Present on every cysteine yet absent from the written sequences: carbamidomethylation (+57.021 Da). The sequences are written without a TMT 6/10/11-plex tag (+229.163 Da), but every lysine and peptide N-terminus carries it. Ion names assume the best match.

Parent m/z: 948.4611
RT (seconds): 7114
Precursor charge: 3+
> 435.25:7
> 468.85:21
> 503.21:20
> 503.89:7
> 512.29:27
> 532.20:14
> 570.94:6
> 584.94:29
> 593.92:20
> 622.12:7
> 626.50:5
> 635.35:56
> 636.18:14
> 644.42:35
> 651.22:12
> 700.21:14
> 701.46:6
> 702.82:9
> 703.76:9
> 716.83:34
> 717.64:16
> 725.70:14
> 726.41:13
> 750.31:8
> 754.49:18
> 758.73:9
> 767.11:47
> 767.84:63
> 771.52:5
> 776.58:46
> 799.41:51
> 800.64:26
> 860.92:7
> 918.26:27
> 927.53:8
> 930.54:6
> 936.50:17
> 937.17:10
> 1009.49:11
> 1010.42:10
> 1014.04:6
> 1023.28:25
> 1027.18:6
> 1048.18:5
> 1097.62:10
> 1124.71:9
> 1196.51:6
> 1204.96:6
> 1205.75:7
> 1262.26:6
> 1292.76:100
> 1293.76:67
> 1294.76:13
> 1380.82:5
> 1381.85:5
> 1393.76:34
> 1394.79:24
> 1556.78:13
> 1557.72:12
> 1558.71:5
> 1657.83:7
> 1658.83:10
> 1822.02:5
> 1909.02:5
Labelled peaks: y3 = 435.25 | y5 = 651.22 | y6 = 750.31 | y8 = 1009.49 | y9 = 1124.71 | y11 = 1292.76 | y12 = 1393.76 | y13 = 1556.78 | y14 = 1657.83 | b3 = 532.20 | b5 = 700.21 | b6 = 799.41 | b7 = 936.50 | b7²⁺ = 468.85 | b8²⁺ = 512.29 | b9²⁺ = 593.92 | b10²⁺ = 644.42 | b11²⁺ = 725.70 | b12²⁺ = 776.58 | b14²⁺ = 860.92 | b15²⁺ = 918.26 | y17-H2O²⁺ = 1014.04 | b11-H2O²⁺ = 716.83 | b12-H2O²⁺ or b12-NH3²⁺ = 767.84 | y17²⁺ or b8 = 1023.28 | y11 13C = 1293.76 | y12 13C = 1394.79 | y13 13C = 1557.72
Suggested sequence: GMNPAVHSYTYTPADMQVTDIFR, probability 99%
Chemical formula: C123[13C]4H192N31[15N]O38S2
Theoretical neutral mass: 2842.3621 Da
Share of listed intensity explained: 63%
Bond coverage: 14 of 22
Source protein: Sphingomyelin phosphodiesterase (PAPYR_5773, A0ABQ8UMJ5)
Position in protein: 416-438

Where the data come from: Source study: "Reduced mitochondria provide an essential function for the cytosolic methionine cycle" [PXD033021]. Derived from Paratrimastix pyriformis. Recorded for this sample: material: cells; tmt channels: differential centrifugation subcellular fractions (LOPIT). The peptides come from proteins digested with trypsin. Precursors were fragmented using CID; instrument: Orbitrap Fusion. Low-resolution MS/MS; allow 0.5 m/z on fragment masses.